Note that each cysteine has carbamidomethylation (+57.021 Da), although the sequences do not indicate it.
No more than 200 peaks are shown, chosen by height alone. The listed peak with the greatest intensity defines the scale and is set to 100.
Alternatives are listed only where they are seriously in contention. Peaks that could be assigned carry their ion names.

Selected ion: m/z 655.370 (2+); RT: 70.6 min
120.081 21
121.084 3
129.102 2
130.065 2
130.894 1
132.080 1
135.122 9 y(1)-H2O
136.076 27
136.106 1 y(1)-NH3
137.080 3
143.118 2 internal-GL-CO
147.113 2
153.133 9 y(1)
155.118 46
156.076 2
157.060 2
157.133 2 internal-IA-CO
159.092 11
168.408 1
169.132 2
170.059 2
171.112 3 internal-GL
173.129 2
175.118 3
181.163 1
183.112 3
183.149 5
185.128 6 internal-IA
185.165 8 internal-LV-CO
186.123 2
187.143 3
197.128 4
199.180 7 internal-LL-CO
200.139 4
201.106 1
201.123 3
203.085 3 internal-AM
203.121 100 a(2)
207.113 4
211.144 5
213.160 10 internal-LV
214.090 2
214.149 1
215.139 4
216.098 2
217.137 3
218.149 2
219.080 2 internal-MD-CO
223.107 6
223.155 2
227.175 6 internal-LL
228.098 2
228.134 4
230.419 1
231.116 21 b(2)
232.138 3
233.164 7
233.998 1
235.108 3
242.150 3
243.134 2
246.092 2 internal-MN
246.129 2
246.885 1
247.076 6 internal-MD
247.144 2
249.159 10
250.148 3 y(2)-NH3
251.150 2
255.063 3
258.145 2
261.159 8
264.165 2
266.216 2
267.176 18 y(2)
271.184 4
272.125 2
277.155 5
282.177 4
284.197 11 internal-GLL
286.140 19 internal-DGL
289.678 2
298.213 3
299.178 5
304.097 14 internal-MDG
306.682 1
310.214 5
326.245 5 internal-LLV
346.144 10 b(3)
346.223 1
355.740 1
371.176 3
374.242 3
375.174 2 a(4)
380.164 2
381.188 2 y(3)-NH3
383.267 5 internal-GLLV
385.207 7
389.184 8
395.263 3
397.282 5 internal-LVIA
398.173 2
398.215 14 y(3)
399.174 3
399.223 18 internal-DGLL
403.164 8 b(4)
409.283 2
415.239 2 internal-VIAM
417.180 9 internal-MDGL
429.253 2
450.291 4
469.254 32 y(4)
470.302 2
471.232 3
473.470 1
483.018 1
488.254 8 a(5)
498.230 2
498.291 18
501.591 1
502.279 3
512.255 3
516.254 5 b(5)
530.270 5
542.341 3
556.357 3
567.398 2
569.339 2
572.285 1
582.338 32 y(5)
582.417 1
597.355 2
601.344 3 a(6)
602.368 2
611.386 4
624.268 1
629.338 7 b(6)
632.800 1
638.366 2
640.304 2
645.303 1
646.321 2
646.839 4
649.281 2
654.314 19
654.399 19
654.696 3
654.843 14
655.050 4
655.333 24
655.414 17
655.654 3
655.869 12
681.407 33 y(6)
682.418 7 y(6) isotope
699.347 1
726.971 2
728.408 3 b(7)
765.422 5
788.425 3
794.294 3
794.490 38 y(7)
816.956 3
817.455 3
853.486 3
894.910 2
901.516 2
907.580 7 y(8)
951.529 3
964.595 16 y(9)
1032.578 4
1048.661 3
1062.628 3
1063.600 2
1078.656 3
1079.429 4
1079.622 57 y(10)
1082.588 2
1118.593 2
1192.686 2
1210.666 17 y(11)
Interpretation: VMDGLLVIAMNK[Label:13C(6)]
Confidence in the match: 99%
Molecular formula: C51[13C]6H102N14O16S2
Monoisotopic mass: 1308.7241 Da
Backbone bonds with an ion: 11 of 11
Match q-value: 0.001
Species: Homo sapiens
Observed mass: 1308.725 Da
Order not fixed by the main ion series: none

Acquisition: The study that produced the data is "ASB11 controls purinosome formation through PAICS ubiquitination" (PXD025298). Sample origin: Homo sapiens. Recorded for this sample: material: kidney cells; treatment: proteasome inhibitor MG132; dose: 1 mM; time: 16 hours; medium: SILAC DMEM with 10% dialyzed fetal bovine serum; extract: K-ε-GG ubiquitin remnant peptide enrichment; method: SILAC (heavy Arg10/Lys6 vs light), Orbitrap Elite; silac mix: ASB11 overexpression (heavy) vs empty vector (light). Digested with trypsin. The peptide ions were fragmented by HCD.